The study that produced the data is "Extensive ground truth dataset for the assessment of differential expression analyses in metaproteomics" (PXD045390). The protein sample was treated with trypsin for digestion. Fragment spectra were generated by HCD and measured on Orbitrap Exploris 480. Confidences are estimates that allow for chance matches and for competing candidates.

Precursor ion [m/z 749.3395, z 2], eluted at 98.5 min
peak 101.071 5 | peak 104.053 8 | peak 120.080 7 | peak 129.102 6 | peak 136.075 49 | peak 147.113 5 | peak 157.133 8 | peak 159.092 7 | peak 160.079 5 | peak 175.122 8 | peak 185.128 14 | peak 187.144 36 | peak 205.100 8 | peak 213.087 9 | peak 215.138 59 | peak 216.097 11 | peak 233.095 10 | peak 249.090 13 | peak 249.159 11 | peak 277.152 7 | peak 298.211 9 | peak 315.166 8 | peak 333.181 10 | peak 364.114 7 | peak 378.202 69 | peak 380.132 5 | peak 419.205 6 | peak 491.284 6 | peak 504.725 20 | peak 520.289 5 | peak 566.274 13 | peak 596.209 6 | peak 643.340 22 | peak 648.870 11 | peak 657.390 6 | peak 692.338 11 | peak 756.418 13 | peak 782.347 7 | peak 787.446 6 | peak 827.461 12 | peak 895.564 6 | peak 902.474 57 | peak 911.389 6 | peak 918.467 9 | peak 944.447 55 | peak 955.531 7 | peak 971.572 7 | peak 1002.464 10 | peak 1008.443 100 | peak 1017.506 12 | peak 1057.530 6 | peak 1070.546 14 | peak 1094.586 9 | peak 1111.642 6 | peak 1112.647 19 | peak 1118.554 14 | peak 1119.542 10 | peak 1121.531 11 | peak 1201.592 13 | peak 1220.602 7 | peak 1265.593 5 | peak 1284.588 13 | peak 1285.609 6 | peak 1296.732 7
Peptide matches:
* MTM(ox)TDPLGDMLTR [medium, 75%]
* M(ox)TMTDPLGDMLTR [very low, 20%]
The peaks do not settle the modification site.
Fragment matches (top candidate): {"104.053": "immonium M", "175.122": "y1", "205.100": "a2", "233.095": "b2", "380.132": "b3", "520.289": "y4", "596.209": "b5", "692.338": "y6", "902.474": "y8", "1017.506": "y9", "1118.554": "y10", "1201.592": "y11-CH4SO", "1265.593": "y11"}
Probable co-eluting peptide: TLYLPETDFPM(ox)R, 2+, precursor 749.87. Ions: b2 215.138, b3 378.202, y3 419.205, b4 491.284, y4 566.274, y6 782.347, y7 911.389, y8 1008.443, y9 1121.531, y10 1284.588